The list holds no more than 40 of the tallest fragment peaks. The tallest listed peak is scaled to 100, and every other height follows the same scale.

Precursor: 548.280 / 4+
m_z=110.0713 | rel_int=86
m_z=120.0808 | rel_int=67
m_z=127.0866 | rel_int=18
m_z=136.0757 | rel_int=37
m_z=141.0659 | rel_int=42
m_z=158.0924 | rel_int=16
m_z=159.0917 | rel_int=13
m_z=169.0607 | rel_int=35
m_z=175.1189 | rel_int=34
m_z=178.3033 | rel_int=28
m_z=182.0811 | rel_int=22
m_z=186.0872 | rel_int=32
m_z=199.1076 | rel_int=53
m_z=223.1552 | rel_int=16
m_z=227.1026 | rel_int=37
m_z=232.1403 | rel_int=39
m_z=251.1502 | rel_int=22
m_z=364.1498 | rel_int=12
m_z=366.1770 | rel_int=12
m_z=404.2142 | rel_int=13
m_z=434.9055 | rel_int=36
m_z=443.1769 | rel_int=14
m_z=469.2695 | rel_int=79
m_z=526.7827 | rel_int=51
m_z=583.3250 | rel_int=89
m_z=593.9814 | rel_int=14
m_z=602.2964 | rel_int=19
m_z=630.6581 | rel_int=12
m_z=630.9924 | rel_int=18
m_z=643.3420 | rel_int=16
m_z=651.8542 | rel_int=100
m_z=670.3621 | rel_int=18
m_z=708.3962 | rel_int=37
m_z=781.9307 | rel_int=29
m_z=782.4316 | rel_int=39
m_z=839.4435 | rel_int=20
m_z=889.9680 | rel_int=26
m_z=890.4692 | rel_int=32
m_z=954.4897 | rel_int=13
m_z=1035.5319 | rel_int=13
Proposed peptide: ANPETDFLHLDIHGRLEGR - 99%
PTMs: none | Elemental formula: C95H148N30O30 | Monoisotopic mass: 2189.0978 Da | Intensity explained: 83% | Bond coverage: 12 of 18 | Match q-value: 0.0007
Fragment assignments:
- H immonium, 110.0713
- F immonium, 120.0808
- a2, 158.0924
- b2-NH3, 169.0607
- y1, 175.1189
- b2, 186.0872
- int PE-CO, 199.1076
- int LH-CO, 223.1552
- int PE, 227.1026
- y2, 232.1403
- int LH, 251.1502
- int TDF, 364.1498
- int HLD, 366.1770
- y7-NH3++, 404.2142
- y11+++, 434.9055
- int PETD, 443.1769
- y8++, 469.2695
- y9++, 526.7827
- y10++, 583.3250
- y11-NH3++, 643.3420
- y11++, 651.8542
- y6-NH3, 670.3621
- y12++, 708.3962
- y13++, 781.9307
- y13++ iso1, 782.4316
- y14++, 839.4435
- y15++, 889.9680
- y15++ iso1, 890.4692
- y16++, 954.4897
- y9-NH3, 1035.5319

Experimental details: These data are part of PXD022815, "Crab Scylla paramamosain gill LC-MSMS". Taxon: Scylla paramamosain. Cleavage enzyme: trypsin. Acquisition details: instrument Orbitrap Fusion Lumos, fragmentation HCD.